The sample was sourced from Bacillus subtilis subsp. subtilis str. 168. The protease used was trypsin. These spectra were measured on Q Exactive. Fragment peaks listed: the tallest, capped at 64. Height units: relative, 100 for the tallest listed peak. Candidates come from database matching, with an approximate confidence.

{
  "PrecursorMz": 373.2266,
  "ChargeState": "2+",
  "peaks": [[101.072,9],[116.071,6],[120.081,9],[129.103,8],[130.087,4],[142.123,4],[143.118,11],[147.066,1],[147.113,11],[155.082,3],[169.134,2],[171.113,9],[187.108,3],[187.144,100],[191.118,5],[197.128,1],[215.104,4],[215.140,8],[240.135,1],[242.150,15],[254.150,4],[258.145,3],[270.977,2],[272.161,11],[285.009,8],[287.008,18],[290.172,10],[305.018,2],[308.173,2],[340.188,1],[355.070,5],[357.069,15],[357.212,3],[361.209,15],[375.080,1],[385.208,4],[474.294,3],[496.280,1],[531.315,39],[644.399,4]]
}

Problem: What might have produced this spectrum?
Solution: TLGIAE[Methyl]K - good, 90%

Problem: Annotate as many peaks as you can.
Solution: 129.103 = y1-H2O; 130.087 = y1-NH3; 143.118 = internal LG-CO; 147.113 = y1; 171.113 = internal LG; 187.108 = internal AE[Methyl]-CO; 187.144 = a2; 197.128 = b2-H2O; 215.104 = internal AE[Methyl]; 215.140 = b2; 242.150 = internal GIA; 254.150 = b3-H2O; 272.161 = b3; 290.172 = y2; 361.209 = y3; 385.208 = internal GIAE[Methyl]; 474.294 = y4; 531.315 = y5; 644.399 = y6

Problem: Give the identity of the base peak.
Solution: m/z 187.144: a2, the first 2 residues (TL), charge 1+, minus CO.

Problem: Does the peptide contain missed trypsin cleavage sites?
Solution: No missed cleavages.

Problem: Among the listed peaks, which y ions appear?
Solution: y1, y2, y3, y4, y5 and y6.

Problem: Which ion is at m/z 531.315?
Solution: The peak at m/z 531.315 is the ion y5, which here means the last 5 residues (GIAEK), charge 1+.